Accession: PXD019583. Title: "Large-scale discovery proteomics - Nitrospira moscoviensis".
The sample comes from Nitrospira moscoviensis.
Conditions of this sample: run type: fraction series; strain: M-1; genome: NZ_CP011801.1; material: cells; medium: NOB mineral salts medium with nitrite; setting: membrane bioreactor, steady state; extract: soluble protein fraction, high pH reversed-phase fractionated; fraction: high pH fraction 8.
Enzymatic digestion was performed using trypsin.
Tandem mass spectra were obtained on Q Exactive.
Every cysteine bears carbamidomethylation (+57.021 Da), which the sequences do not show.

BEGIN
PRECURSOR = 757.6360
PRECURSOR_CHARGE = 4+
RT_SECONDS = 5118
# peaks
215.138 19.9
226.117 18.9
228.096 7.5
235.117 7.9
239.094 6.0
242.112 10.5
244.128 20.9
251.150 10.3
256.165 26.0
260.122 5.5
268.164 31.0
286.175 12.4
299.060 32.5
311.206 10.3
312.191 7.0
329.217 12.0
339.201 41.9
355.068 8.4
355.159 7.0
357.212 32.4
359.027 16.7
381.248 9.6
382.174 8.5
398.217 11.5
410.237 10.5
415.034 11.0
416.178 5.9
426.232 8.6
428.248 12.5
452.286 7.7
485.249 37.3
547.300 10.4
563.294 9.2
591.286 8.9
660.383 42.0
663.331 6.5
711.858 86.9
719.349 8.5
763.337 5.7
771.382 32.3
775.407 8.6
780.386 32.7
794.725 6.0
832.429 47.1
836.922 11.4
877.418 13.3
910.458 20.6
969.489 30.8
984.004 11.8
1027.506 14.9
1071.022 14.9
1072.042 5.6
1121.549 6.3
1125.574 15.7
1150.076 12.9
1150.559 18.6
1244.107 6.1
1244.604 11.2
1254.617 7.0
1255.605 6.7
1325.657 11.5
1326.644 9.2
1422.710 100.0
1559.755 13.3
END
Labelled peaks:
TL internal	215.138
AAT-H2O internal	226.117
HP internal	235.117
AST-H2O internal	242.112
AAT internal	244.128
LH internal	251.150
b3	256.165
AST internal	260.122
ATL-H2O internal	268.164
ATL internal	286.175
a4	329.217
b4-H2O	339.201
PAEG internal	355.159
b4	357.212
SFF internal	382.174
FLH internal	398.217
b5-H2O	452.286
y9++	485.249
y5	547.300
y11++	563.294
PAEGVH internal	591.286
y6	660.383
y13++	663.331
y14++	711.858
y15-H2O++	771.382
y7	775.407
y15++	780.386
y8	832.429
y16++	836.922
y17++	910.458
y9	969.489
y18++	984.004
y19++	1027.506
y20++	1071.022
y21++	1121.549
y11	1125.574
y22++	1150.076
y24++	1244.107
y24++ 13C	1244.604
y12	1254.617
y13	1325.657
y14	1422.710
y15	1559.755
Top hit: IAATLASTGTSSFFLHPAEGVHGDLGMLAR - high, 99%
PTMs: none | Formula: C134H211N37O41S | Mass error: -4.5 ppm | Share of listed intensity explained: 80% | Bond coverage: 20 of 29 | Protein: D-arabinose 5-phosphate isomerase (kdsD, A0A0K2GFH1) | Position in protein: 80-109 | Taxon: Nitrospira moscoviensis | Observed mass: 3026.515 Da